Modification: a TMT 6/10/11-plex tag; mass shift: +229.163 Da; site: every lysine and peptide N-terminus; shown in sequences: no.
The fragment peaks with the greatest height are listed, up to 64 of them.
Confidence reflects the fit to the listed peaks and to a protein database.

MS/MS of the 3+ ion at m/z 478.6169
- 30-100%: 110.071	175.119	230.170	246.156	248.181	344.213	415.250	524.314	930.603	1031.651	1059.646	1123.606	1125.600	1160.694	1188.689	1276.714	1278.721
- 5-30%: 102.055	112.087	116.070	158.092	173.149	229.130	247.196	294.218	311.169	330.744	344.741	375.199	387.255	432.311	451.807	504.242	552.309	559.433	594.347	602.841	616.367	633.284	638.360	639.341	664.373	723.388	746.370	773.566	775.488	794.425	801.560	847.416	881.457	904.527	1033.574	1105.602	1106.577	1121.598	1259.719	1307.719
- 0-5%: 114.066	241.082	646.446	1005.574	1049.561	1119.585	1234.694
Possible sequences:
1. KTLEEEAR [99%]
Modifications: only the fixed ones
Molecular formula: C56[13C]8H110N14[15N]2O20
Calculated mass: 1432.8291 Da
Bond coverage: 7 of 7
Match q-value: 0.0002
Source protein: Myosin-9 (MYH9, Q258K2)
Taxon: Canis lupus
Measured neutral mass: 1432.829 Da
Order not fixed by the main ion series: none
Assigned peaks: 102.06: immonium E | 112.09: immonium R-NH3 | 158.09: y_1-NH3 | 175.12: y_1 | 229.13: y_2-NH3 | 230.17: cleaved tag | 246.16: y_2 | 294.22: b_1++ | 344.74: b_2++ | 375.20: y_3 | 504.24: y_4 | 559.43: a_1 | 633.28: y_5 | 746.37: y_6 | 773.57: a_3 | 801.56: b_3 | 847.42: y_7 | 930.60: b_4 | 1031.65: a_5 | 1059.65: b_5 | 1160.69: a_6 | 1188.69: b_6 | 1259.72: b_7

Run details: Sample origin: Canis lupus familiaris. The sample: strain: MDCK-II. Proteins were cut into peptides with trypsin. The measurements were made on Orbitrap Fusion Lumos.